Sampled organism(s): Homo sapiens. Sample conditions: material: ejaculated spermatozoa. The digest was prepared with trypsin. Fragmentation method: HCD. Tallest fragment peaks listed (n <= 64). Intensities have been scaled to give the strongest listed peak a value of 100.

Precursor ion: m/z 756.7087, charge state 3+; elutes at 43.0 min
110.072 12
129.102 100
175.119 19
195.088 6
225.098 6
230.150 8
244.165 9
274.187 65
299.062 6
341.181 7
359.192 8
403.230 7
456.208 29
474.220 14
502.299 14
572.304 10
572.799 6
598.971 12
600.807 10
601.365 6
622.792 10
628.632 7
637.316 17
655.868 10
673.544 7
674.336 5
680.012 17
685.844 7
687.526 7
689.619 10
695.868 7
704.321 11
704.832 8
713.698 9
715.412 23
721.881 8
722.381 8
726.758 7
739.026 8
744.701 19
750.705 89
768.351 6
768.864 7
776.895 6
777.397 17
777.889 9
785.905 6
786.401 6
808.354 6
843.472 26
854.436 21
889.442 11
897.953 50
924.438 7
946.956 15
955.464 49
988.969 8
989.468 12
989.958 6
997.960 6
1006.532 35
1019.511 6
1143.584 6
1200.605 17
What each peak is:
175.119 → y1
274.187 → y2
403.230 → y3
502.299 → y4
601.365 → y5
715.412 → y6
843.472 → y7
1006.532 → y8
1143.584 → y9
572.304 → y9 2+
1200.605 → y10
600.807 → y10 2+
721.881 → y12 2+
785.905 → y13 2+
854.436 → y14 2+
897.953 → y15 2+
955.464 → y16 2+
637.316 → y16 3+
1019.511 → y17 2+
680.012 → y17 3+
713.698 → y18 3+
359.192 → b3
474.220 → b4
997.960 → b17 2+
776.895 → y13-H2O 2+
777.397 → y13-NH3 2+
889.442 → y15-NH3 2+
946.956 → y16-NH3 2+
341.181 → b3-H2O
456.208 → b4-H2O
808.354 → b7-H2O
622.792 → b11-H2O 2+
704.321 → b12-H2O 2+
768.351 → b13-H2O 2+
924.438 → b16-H2O 2+
988.969 → b17-H2O 2+
989.468 → b17-NH3 2+
750.705 → parent-H2O 3+
195.088 → int(GH)
225.098 → int(SH)
230.150 → int(TK)
110.072 → Imm-H
722.381 → y12 2+ M+1
786.401 → y13 2+ M+1
Call: ETKN[+0.9840]SHQNKGHYQNVVEVR (99%)
Formula: C95H150N32O33
Calculated monoisotopic mass: 2267.1043 Da
Share of listed intensity explained: 74%
Cleavages seen: 17 of 18
Organism: Homo sapiens
Order not fixed by the main ion series: N8-K9